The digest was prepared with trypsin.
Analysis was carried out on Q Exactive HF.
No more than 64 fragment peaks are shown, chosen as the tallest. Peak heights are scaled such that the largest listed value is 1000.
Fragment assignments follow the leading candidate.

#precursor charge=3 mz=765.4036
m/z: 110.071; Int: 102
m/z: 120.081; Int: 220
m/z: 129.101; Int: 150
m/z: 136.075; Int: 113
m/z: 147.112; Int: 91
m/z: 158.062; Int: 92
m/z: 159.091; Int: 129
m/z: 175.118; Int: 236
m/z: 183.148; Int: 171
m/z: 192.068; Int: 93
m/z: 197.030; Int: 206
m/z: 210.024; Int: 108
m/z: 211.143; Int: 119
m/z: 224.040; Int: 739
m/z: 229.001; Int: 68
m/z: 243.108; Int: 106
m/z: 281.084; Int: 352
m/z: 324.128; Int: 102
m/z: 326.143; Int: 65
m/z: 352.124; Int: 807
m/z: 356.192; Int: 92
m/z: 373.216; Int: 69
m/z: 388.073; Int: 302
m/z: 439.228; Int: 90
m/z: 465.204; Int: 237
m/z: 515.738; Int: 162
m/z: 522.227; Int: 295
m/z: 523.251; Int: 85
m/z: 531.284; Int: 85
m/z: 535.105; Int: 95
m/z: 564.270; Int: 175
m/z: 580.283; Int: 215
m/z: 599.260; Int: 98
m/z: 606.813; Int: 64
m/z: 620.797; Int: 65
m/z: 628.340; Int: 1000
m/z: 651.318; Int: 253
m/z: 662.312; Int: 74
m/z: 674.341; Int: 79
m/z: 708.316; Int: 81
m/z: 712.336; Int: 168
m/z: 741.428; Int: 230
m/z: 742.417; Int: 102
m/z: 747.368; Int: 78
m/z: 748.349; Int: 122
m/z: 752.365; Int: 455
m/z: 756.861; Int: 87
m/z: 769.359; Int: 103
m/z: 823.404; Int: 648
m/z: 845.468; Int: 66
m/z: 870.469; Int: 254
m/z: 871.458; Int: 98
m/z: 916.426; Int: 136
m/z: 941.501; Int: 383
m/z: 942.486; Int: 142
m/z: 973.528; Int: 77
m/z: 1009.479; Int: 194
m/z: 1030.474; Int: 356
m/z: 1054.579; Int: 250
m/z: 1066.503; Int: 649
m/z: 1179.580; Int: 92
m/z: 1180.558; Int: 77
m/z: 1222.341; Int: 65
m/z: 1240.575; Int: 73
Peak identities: y1 at 175.118, y3 at 373.216, y5 at 531.284, y6 at 628.340, y7 at 741.428, y8 at 870.469, y9 at 941.501, y10 at 1054.579, b5 at 599.260, b6 at 712.336, b7 at 769.359, b8 at 916.426, b9 at 1030.474, b9^2+ at 515.738, b10^2+ at 564.270, y3-NH3 at 356.192, imm. H at 110.071, imm. F at 120.081
Best match: M[+15.9949]HSNIIGFNPLLAELPASPTR - near certain
Chemical formula: C102H164N28O30S | Error: +0.0 ppm | Matched intensity: 33% | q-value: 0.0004 | Measured neutral mass: 2293.189 Da | Residues the ladder does not order: M1-I5, A17-S18, P19-T20